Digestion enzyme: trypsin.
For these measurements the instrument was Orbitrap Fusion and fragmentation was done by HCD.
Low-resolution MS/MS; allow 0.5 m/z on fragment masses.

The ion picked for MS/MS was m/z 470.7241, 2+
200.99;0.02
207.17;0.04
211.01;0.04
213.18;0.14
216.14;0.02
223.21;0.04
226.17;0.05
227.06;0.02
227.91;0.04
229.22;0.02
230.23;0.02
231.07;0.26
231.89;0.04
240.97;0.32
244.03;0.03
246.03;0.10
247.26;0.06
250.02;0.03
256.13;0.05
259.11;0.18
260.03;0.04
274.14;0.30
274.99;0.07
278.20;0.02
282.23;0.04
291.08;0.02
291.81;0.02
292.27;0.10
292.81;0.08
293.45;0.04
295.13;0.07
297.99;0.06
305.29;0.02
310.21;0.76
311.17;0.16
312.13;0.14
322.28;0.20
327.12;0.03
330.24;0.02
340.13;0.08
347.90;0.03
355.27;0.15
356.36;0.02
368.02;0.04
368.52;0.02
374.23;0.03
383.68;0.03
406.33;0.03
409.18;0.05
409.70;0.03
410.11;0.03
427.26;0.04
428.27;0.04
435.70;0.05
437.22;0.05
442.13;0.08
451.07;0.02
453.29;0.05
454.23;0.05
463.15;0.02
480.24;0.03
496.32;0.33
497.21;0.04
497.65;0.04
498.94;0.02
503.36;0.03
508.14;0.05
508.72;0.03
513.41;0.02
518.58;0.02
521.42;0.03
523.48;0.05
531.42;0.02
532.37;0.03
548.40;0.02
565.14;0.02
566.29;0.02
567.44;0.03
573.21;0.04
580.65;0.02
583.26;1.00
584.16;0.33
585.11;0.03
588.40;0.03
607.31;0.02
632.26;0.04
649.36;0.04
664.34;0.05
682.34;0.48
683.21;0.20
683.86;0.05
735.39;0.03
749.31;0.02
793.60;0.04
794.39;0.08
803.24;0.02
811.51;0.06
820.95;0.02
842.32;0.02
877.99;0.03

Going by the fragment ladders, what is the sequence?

Neutral precursor mass: 939.434 Da, from m/z 470.7241 at charge 2+.

y ladder, read from the C-terminal end, beginning with water plus a proton (19.018):
y2 310.21: +291.19 = a gap consistent with K/Q + Y
y3 496.32: +186.11 = W
y4 583.26: +86.94 = S
y5 682.34: +99.08 = V
y6 811.51: +129.17 = E
MH+ exceeds the last y ion by 128.93, corresponding to E

For the b series, read from the N-terminus and start from a proton (1.007):
b2 259.11: +258.10 = maybe E + E
b? 794.39: +535.28 = residues not identified by this step
Delta (MH+ - H2O - last b): 128.04 = K/Q

The complement of y 310.21 lies 163.15 from b 794.39: Y

The peptide that matches is EEVSWYK, with a calculated mass of 939.434 Da. The mass differences alone cannot distinguish K from Q.

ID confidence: 0.99
Identified fragments:
231.07: a2
259.11: b2
292.27: y4++ or y2-H2O
310.21: y2
340.13: b3-H2O
427.26: b4-H2O
496.32: y3
497.21: y3 13C
583.26: y4
584.16: y4 13C
664.34: y5-H2O
682.34: y5
683.21: y5 13C
794.39: b6
811.51: y6